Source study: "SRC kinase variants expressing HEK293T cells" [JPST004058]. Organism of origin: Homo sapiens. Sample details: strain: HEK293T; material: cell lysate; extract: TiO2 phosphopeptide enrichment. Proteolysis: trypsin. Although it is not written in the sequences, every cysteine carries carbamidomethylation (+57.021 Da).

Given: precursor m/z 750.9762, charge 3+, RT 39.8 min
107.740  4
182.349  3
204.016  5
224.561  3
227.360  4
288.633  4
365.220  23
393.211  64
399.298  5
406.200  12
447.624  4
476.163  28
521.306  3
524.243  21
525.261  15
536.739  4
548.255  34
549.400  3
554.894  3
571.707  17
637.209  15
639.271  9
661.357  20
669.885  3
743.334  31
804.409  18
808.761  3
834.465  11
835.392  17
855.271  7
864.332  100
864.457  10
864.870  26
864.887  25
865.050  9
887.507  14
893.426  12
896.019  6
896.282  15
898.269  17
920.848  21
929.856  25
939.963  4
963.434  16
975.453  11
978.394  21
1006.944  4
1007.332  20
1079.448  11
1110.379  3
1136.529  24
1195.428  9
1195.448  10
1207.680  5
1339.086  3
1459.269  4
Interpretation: (pyro)-QPAIMPGQSYGLEDGSCSY(ph)K
Reliability: 0.90
Explained intensity: 37%
Backbone bonds with an ion: 6 of 19
Source protein: Heterogeneous nuclear ribonucleoprotein L (HNRNPL, P14866)
Protein positions: 456-475
Organism: Homo sapiens
What each peak is: y15++ 864.33, b4 393.21, y16++ 929.86, b5 524.24, y16-H2O++ 920.85, y8-H2O 1007.33, y4 637.21, y7 896.28, b9 893.43, y10 1195.43